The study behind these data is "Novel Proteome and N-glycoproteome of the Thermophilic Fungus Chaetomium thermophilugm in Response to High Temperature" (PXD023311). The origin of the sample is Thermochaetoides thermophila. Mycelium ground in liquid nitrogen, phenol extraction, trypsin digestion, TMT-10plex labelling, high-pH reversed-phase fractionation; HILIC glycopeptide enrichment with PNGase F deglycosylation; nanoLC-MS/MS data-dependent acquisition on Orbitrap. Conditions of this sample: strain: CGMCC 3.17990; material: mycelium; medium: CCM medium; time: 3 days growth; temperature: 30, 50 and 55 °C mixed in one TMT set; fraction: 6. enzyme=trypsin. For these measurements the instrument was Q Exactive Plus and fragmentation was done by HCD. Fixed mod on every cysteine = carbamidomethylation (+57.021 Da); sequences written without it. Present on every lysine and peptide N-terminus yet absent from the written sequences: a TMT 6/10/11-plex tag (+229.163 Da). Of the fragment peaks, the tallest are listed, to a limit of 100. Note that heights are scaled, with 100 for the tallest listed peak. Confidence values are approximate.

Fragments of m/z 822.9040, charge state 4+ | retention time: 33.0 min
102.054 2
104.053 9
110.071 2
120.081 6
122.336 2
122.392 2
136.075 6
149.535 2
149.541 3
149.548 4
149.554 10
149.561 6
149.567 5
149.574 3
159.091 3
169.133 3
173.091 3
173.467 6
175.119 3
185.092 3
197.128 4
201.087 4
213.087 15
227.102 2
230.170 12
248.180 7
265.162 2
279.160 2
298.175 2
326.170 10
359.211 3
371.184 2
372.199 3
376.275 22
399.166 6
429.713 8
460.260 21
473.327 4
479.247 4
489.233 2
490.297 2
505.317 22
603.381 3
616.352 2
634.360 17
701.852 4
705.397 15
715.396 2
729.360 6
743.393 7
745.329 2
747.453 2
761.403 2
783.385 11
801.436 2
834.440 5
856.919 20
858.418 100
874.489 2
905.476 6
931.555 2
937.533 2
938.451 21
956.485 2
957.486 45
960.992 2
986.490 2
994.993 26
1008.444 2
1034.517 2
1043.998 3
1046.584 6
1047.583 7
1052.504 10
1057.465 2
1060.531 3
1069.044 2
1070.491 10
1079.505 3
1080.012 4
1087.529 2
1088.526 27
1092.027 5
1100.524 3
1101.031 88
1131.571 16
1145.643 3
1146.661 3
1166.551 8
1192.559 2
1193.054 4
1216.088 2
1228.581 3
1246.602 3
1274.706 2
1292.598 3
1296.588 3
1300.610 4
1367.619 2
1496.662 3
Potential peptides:
1) ETPWDVMPDLYFYRDPEAEAEEK | 0.90
PTMs: only the fixed ones; Molecular formula: C144[13C]8H220N30[15N]2O47S; Bonds covered: 21 of 22; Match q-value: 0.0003; Protein's organism: Chaetomium thermophilum
Fragment assignments: 376.275 y1 | 505.317 y2 | 634.360 y3 | 705.397 y4 | 834.440 y5 | 905.476 y6 | 1034.517 y7 | 1131.571 y8 | 1246.602 y9 | 701.852 y10(2+) | 783.385 y11(2+) | 856.919 y12(2+) | 938.451 y13(2+) | 994.993 y14(2+) | 1052.504 y15(2+) | 1101.031 y16(2+) | 1166.551 y17(2+) | 1216.088 y18(2+) | 359.211 b1 | 460.260 b2 | 743.393 b4 | 858.418 b5 | 957.486 b6 | 1088.526 b7 | 1300.610 b9 | 1079.505 b15(2+) | 1192.559 b17(2+) | 1292.598 b19(2+) | 616.352 y3-H2O | 1228.581 y9-H2O | 1043.998 y15-NH3(2+) | 1092.027 y16-H2O(2+) | 715.396 a4 | 1060.531 a7 | 173.091 int(EA-CO) | 185.092 int(PD-CO) | 201.087 int(EA) | 213.087 int(PD) | 227.102 int(PE) | 326.170 int(PDL) | 399.166 int(PWD) | 489.233 int(PDLY) | 102.054 Imm-E | 104.053 Imm-M | 120.081 Imm-F | 136.075 Imm-Y | 159.091 Imm-W | 230.170 cleaved tag | 1080.012 b15(2+) 13C | 1193.054 b17(2+) 13C